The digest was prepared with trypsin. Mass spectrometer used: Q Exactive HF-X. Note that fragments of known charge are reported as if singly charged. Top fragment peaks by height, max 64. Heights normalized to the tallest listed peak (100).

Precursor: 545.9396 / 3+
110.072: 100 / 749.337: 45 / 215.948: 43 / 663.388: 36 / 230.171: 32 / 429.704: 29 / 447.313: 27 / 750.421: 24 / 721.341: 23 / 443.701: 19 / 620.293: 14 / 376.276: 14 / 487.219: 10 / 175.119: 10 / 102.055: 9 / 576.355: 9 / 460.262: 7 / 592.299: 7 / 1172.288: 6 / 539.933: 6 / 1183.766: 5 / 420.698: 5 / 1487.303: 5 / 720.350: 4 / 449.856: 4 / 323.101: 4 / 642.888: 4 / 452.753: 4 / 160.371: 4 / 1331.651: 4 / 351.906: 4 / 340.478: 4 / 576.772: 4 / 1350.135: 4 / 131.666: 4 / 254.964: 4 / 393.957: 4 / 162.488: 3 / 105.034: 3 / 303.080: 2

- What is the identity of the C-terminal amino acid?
  Lysine, symbol K.

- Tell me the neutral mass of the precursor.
  Neutral mass: 1634.797 Da; formula: (m/z − 1.00728) × 3.

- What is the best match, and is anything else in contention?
  (+229.16)-ETC(+57.02)EHSSEAK(+229.16)
Est. probability: 0.99
Runners-up: none found

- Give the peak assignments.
  102.055: imm E; 110.072: imm H; 230.171: whole tag; 376.276: y1; 443.701: b5 2+; 447.313: y2; 460.262: b2; 487.219: b6 2+; 539.933: precursor-H2O 3+; 576.355: y3; 592.299: a3; 620.293: b3; 663.388: y4; 721.341: a4; 749.337: b4; 750.421: y5